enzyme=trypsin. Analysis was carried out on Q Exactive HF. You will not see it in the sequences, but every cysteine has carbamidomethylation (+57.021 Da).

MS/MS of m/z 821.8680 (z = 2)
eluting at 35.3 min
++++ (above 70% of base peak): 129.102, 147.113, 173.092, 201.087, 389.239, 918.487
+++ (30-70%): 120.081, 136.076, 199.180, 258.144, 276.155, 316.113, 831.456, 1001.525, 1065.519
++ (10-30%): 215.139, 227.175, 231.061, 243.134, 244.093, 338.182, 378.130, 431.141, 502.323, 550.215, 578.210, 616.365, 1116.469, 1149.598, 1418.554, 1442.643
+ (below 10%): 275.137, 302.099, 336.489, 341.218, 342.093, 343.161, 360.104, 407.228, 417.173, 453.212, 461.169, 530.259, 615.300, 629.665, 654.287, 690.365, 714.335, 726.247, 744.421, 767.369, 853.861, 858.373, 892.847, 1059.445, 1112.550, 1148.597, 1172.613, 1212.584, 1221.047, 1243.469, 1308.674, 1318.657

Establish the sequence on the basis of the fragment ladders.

The neutral mass of the precursor (m/z 821.8680, 2+) is 1641.721 Da.

The y series goes from the C-terminus, and its starting value is water plus a proton (19.018):
y1 147.113: +128.095 = K
y2 276.155: +129.042 = E
y3 389.239: +113.084 = L/I
y4 502.323: +113.084 = L/I
y5 616.365: +114.042 = N
y6 744.421: +128.056 = Q
y7 831.456: +87.035 = S
y8 918.487: +87.031 = S
y9 1065.519: +147.032 = M(+15.99)
y10 1212.584: +147.065 = F
y12 1442.643: +230.059 = maybe D + D
Mass difference, last y ion to MH+: 200.09 = possibly A + E

Take a proton (1.007) as the start and read the b series from the N-terminus:
b2 201.087: +200.080 = possibly A + E
b3 316.113: +115.026 = D
b4 431.141: +115.028 = D
b5 578.210: +147.069 = F

The steps fix [200.080 Da]DDFM[Oxidation]SSQNLLEK, where a mass stands for residues that they leave open. L is written for L/I.

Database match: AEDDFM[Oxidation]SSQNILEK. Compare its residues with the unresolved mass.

- AE: calculated 200.080, observed 200.080
The whole peptide comes to 1641.719 Da, against 1641.721 measured.

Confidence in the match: very strong
Peak assignments: [(147.113, "y1"), (276.155, "y2"), (389.239, "y3"), (502.323, "y4"), (616.365, "y5"), (744.421, "y6"), (831.456, "y7"), (918.487, "y8"), (1065.519, "y9"), (1212.584, "y10"), (1442.643, "y12"), (201.087, "b2"), (316.113, "b3"), (431.141, "b4"), (578.210, "b5"), (129.102, "y1-H2O"), (258.144, "y2-H2O"), (407.228, "y7-H2O++"), (1001.525, "y9-CH4SO"), (1148.597, "y10-CH4SO"), (173.092, "a2"), (550.215, "a5"), (199.180, "IL-CO internal"), (215.139, "LE-CO internal"), (227.175, "IL internal"), (231.061, "DD internal"), (243.134, "LE internal"), (341.218, "NIL internal"), (342.093, "EDD-H2O internal"), (360.104, "EDD internal"), (378.130, "DDF internal"), (417.173, "SSQN internal"), (120.081, "Imm-F"), (1149.598, "y10-CH4SO 13C")]